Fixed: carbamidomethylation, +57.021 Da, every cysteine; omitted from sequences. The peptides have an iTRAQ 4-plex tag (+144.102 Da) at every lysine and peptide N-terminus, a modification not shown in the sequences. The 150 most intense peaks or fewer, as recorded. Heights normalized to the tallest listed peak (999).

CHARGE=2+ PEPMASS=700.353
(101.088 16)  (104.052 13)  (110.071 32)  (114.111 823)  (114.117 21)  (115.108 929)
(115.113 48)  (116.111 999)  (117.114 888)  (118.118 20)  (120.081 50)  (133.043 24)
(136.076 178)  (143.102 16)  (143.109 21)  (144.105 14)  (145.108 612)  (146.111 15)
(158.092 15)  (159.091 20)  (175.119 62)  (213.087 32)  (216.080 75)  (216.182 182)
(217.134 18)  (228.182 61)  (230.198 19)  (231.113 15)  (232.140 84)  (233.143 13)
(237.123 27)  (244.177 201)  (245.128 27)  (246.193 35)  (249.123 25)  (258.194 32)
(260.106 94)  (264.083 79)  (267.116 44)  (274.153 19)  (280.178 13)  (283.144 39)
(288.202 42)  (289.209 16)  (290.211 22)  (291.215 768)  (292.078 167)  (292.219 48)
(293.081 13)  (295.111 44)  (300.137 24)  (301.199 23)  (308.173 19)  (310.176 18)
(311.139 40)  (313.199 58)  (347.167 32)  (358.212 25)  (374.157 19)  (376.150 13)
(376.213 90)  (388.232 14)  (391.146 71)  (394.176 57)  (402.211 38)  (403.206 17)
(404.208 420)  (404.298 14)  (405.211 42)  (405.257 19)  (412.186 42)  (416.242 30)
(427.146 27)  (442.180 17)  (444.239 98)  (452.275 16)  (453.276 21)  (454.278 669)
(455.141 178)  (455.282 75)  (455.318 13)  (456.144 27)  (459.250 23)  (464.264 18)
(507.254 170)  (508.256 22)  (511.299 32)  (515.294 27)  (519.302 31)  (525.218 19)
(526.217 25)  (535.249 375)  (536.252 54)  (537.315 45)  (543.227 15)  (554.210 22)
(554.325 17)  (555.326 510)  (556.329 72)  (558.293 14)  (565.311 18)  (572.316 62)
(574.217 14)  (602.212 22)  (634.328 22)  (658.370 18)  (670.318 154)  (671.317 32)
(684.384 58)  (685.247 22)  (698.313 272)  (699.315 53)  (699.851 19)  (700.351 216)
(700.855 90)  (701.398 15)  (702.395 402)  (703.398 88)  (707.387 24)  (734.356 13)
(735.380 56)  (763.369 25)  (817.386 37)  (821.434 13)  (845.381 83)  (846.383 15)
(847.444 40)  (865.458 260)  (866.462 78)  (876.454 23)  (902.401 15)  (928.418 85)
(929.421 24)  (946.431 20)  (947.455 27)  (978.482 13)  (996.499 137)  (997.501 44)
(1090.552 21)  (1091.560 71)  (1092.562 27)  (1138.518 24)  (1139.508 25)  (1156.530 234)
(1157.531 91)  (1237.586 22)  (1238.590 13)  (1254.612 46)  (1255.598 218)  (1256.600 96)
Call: VCMYFTYK (prob. 0.99)
Chemical formula: C60[13C]6H98N12[15N]2O15S2 | Theoretical neutral mass: 1398.6920 Da | Cleavages seen: 7 of 7 | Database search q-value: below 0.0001 | Protein match: Elongin-C (Eloc, P83940) | Location: 73-80 | Organism: Mus musculus | Residues the ladder does not order: none
What each peak is: y1 (291.215), y2 (454.278), y3 (555.326), y4 (702.395), y5 (865.458), y6 (996.499), y7 (1156.530), b1 (244.177), b2 (404.208), b3 (535.249), b4 (698.313), b5 (845.381), b6 (946.431), y3-H2O (537.315), y4-H2O (684.384), y5-H2O (847.444), y6-H2O (978.482), y7-H2O (1138.518), y7-NH3 (1139.508), b6-H2O (928.418), a1 (216.182), a2 (376.213), a3 (507.254), a4 (670.318), a5 (817.386), p^2 (700.351), FT-H2O internal (231.113), FT internal (249.123), CM-CO internal (264.083), MY-CO internal (267.116), YF-CO internal (283.144), CM internal (292.078), MY internal (295.111), YF internal (311.139), YFT-H2O internal (394.176), YFT internal (412.186), MYF internal (442.180), CMY internal (455.141), MYFT internal (543.227), CMYF internal (602.212), immonium M (104.052), immonium F (120.081), immonium C(cam) (133.043), immonium Y (136.076), cleaved tag (145.108), reporter (114.111), reporter (114.117), reporter (115.108), reporter (115.113), reporter (116.111), reporter (117.114), reporter isotope (118.118), cleaved tag isotope (146.111), y1 isotope (292.219), CM internal isotope (293.081), b2 isotope (405.211), y2 isotope (455.282), CMY internal isotope (456.144), a3 isotope (508.256), b3 isotope (536.252), y3 isotope (556.329), a4 isotope (671.317), b4 isotope (699.315), p^2 isotope (700.855), y4 isotope (703.398), b5 isotope (846.383), y5 isotope (866.462), b6-H2O isotope (929.421), y6 isotope (997.501), y7 isotope (1157.531)

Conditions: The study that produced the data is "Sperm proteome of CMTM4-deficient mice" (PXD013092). Sample from Mus musculus. Sample details: material: sperm; itraq mix: Cmtm4 knockout and wild type. enzyme=trypsin. The data come from Q Exactive.